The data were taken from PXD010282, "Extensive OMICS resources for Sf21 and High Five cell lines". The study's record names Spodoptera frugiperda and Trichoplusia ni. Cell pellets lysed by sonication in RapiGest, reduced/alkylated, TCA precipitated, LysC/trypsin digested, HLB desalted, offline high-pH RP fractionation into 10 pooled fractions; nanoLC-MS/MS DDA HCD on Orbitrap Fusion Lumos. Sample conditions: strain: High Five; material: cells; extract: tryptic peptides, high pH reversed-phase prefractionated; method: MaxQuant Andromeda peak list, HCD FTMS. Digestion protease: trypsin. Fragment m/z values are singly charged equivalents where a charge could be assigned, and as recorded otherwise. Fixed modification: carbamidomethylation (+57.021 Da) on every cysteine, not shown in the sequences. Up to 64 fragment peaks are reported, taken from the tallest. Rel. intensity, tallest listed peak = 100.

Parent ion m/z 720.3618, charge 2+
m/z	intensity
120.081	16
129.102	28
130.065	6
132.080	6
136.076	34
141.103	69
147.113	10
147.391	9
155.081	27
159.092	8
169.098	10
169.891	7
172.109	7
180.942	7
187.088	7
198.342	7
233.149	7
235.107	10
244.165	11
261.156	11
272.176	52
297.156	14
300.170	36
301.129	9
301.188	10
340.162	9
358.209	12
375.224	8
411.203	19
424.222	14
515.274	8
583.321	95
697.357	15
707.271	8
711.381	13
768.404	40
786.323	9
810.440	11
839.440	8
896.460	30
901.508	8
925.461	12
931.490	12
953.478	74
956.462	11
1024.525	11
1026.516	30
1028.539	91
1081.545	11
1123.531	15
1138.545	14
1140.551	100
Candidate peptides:
1) LWNTDLSSVYNK, 0.99
Modified residues: none
Theoretical neutral mass: 1438.7092 Da
Precursor mass error: -0.1 ppm
Share of listed intensity explained: 34%
Bond coverage: 8 of 11
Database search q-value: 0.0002
Protein: Uncharacterized protein LOC113503217 isoform X1 (LOC113503217, A0A7E5WJJ8)
Species: Trichoplusia ni
Peaks accounted for:
- 1140.551: y10
- 272.176: a2
- 300.170: b2
- 136.076: Y immonium
- 1026.516: y9
- 129.102: y1-18
- 1123.531: y10-17
- 697.357: y6
- 424.222: y3
- 925.461: y8
- 810.440: y7
- 261.156: y2
- 147.113: y1
- 159.092: W immonium